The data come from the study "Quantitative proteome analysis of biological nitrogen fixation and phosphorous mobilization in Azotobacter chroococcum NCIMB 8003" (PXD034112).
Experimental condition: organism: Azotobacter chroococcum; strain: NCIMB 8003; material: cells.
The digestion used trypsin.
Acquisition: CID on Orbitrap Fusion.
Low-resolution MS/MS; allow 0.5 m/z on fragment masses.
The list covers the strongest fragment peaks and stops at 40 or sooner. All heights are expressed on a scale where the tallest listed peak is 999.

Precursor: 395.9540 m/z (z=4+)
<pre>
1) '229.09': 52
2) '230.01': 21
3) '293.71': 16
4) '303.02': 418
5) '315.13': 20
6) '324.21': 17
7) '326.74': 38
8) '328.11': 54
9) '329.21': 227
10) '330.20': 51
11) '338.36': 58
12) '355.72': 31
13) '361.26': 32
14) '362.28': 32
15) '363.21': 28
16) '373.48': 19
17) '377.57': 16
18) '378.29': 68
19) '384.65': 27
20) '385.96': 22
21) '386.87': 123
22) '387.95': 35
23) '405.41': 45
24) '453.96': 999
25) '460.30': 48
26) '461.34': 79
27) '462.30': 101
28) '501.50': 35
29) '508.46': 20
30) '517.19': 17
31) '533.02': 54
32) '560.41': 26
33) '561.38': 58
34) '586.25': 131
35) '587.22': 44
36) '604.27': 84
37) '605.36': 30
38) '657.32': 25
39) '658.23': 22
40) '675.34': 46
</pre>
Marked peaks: y8+++ 303.02; b7++ 386.87; y7++ 405.41; y8++ 453.96; b4 517.19; b5-H2O 586.25; b5 604.27; b5 isotope 605.36; b6-H2O 657.32; b6 675.34
Peptide candidates: {"C(cam)NIESAPGVHGQRR": "high"}
Modified residues: carbamidomethylation on C1
Molecular formula: C63H105N25O21S
Theoretical neutral mass: 1579.7638 Da
Error: +14.6 ppm
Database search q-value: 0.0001